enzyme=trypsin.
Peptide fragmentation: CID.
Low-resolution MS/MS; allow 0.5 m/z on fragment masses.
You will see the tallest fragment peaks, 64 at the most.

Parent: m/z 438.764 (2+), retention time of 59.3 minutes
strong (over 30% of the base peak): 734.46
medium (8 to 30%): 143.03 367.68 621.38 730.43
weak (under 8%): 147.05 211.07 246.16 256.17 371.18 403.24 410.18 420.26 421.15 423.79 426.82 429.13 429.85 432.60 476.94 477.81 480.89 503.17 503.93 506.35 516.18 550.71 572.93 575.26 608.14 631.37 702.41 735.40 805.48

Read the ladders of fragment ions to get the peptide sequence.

Since the precursor at m/z 438.764 has charge 2+, its neutral mass is 875.513 Da.

y series, C-terminal residue first, counted from water plus a proton (19.018):
y1 147.05: +128.03 = K/Q
y2 246.16: +99.11 = V
y4 506.35: +260.19 = a gap, perhaps E + M, or F + L/I, or L/I + M(+15.99), or P + Y
y5 621.38: +115.03 = D
y6 734.46: +113.08 = L/I
y7 805.48: +71.02 = A
Step from the last y ion to MH+: 71.04 = A

Beginning at a proton (1.007), read the b ions from the N-terminus:
b2 143.03: +142.02 = a mass that would fit A + A
b3 256.17: +113.14 = L/I
b4 371.18: +115.01 = D
b6 631.37: +260.19 = a gap, perhaps E + M, or F + L/I, or L/I + M(+15.99), or P + Y
b7 730.43: +99.06 = V
Interval from the last b ion to the full peptide (MH+ less H2O): 128.08 = K/Q

The steps fix AALD(260.19 Da)V(K/Q), where a mass stands for residues that they leave open. L stands for leucine or isoleucine, which have the same mass.

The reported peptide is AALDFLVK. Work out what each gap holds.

The gap of 260.19 is FL, calculated 260.152.
The peptide's calculated mass is 875.512 Da.

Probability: 0.99
Explained peaks: b(2) at 143.03, y(1) at 147.05, y(2) at 246.16, b(3) at 256.17, y(6)++ at 367.68, b(4) at 371.18, y(7)++ at 403.24, precursor-H2O++ at 429.85, y(4) at 506.35, y(5) at 621.38, b(6) at 631.37, b(7) at 730.43, y(6) at 734.46, y(6) iso1 at 735.40, y(7) at 805.48